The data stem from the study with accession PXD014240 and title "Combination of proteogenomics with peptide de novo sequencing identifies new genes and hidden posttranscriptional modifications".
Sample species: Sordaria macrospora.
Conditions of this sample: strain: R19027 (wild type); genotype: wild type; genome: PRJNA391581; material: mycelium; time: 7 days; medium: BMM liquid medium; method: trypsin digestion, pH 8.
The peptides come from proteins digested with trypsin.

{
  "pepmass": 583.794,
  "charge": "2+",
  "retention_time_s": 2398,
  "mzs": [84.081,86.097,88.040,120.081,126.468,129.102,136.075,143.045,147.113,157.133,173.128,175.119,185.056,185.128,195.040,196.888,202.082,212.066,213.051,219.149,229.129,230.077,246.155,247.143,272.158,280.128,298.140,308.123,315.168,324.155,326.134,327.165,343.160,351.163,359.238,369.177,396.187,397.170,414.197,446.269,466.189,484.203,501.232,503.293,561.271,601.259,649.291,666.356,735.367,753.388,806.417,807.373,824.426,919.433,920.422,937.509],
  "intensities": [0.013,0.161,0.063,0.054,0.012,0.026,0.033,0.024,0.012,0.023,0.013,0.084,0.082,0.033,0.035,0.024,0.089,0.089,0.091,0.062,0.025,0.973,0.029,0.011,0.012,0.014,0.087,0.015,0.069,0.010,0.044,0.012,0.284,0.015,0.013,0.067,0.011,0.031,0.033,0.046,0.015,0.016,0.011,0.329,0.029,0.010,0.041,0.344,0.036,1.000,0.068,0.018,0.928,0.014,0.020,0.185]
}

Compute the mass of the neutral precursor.
It comes to 1165.573 Da, via (m/z − 1.00728) × 2.

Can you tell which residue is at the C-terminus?
Arginine, i.e. R.

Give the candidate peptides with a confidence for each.
DNLASYGSLAR
Match confidence: 99%

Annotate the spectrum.
175.119 -> y1 +R, 246.155 -> y2 +A, 359.238 -> y3 +L, 446.269 -> y4 +S, 503.293 -> y5 +G, 666.356 -> y6 +Y, 753.388 -> y7 +S, 824.426 -> y8 +A, 937.509 -> y9 +L, 230.077 -> b2 +DN, 343.160 -> b3 +L, 414.197 -> b4 +A, 501.232 -> b5 +S, 229.129 -> y2-NH3, 806.417 -> y8-H2O, 212.066 -> b2-H2O, 213.051 -> b2-NH3, 326.134 -> b3-NH3, 396.187 -> b4-H2O, 397.170 -> b4-NH3, 484.203 -> b5-NH3, 88.040 -> a1, 202.082 -> a2, 315.168 -> a3, 157.133 -> internal LA-CO, 185.128 -> internal LA, 272.158 -> internal LAS, 308.123 -> internal SYG, 86.097 -> imm. L/I, 136.075 -> imm. Y

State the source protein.
Proteasome subunit beta (SMACR_00313, A0A8S9A878), residues 57 to 67.

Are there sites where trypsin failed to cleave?
None present.

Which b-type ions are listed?
b2, b3, b4 and b5.